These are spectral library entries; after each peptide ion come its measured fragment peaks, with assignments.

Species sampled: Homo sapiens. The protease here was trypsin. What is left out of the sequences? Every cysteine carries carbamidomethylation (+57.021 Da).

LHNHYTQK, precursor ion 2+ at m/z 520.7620
{234.118, 214},
{240.132, 122},
{251.145, 444} b2,
{252.106, 305} internal HN,
{305.633, 127},
{365.190, 231} b3,
{368.167, 148},
{376.212, 166} y3,
{383.679, 228} b6++,
{415.170, 369} internal NHY,
{416.160, 143},
{417.151, 128},
{455.707, 441} y7-NH3++,
{464.221, 999} y7++,
{469.219, 132},
{474.251, 130} a4,
{481.225, 121},
{502.244, 176} b4,
{503.240, 158},
{503.252, 213},
{512.254, 447} precursor-NH3++,
{516.213, 319} internal NHYT,
{517.224, 110},
{539.278, 517} y4,
{611.273, 112},
{626.267, 147},
{637.318, 181} a5,
{639.795, 113},
{644.270, 117},
{659.314, 183} y5-NH3,
{662.288, 156},
{665.315, 223} b5,
{676.338, 758} y5,
{738.305, 149},
{749.340, 161} b6-NH3,
{766.355, 274} b6,
{772.362, 177} y6-H2O,
{774.355, 257},
{790.378, 956} y6,
{912.427, 205}
Probability correct: 99%